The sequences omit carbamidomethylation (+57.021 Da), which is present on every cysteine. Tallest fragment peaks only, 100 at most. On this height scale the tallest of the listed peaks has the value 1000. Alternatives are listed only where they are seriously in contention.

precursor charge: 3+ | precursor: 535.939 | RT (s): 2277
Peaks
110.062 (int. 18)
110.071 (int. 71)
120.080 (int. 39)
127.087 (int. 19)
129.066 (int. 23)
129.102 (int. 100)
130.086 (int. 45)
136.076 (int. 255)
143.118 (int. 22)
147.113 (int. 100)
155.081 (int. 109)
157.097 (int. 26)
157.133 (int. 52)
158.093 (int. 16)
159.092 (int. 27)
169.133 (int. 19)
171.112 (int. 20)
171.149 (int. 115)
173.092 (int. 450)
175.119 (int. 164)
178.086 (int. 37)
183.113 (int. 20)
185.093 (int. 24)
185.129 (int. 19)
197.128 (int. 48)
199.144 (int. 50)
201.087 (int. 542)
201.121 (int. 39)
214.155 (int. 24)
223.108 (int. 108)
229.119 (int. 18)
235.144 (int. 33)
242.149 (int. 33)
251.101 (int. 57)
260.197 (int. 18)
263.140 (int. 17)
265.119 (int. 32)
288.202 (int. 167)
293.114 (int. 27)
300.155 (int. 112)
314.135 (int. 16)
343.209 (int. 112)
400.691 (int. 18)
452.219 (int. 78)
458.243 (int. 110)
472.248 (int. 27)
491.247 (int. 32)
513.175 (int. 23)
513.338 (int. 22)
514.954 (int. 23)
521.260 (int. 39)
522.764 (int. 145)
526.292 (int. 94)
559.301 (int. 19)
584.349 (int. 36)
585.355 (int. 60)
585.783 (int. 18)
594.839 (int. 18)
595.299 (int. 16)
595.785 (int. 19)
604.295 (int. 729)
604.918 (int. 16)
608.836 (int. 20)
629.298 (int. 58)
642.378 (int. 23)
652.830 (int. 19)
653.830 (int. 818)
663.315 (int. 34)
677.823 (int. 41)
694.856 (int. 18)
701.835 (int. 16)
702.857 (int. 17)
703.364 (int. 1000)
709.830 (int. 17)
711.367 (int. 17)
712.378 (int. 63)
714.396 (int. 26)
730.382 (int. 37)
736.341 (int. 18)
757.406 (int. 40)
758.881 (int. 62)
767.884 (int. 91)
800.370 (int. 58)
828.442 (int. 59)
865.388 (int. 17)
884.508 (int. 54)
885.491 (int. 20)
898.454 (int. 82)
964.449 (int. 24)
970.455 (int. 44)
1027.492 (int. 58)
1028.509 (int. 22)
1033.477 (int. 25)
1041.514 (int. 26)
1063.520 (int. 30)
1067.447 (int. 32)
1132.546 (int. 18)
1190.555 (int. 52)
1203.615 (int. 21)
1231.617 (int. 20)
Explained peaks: 136.08 (immonium Y), 158.09 (y1-NH3+), 159.09 (immonium W), 171.15 (internal VV-CO), 173.09 (a2+), 175.12 (y1+), 199.14 (internal VV), 201.09 (b2+), 229.12 (internal EV), 235.14 (internal VY-CO), 263.14 (internal VY), 265.12 (internal YE-CO), 293.11 (internal YE), 300.16 (b3+), 343.21 (y3+), 458.24 (y7++), 472.25 (y4+), 491.25 (internal EVVY), 522.76 (y8++), 595.79 (y9-NH3++), 604.30 (y9++), 653.83 (y10++), 694.86 (y11-NH3++), 703.36 (y11++), 712.38 (y6-NH3+), 758.88 (y12-H2O++), 767.88 (y12++), 898.45 (y7-NH3+), 1027.49 (y8-NH3+), 1190.56 (y9-NH3+)
Rank 1: AEVVYEWTREPAR (0.99)
Molecular formula: C72H108N20O22
Matched intensity: 67%
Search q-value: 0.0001
Neutral mass: 1604.795 Da

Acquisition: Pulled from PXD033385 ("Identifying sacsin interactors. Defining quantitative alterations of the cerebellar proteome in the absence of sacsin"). The study's record names Homo sapiens and Mus musculus. Conditions of this sample: strain: C57BL/6; material: cerebellum; genotype: Sacs knockout; extract: whole tissue lysate (8 M urea); method: Orbitrap Exploris 480. Cleaved with trypsin. For these spectra the fragmentation method was HCD.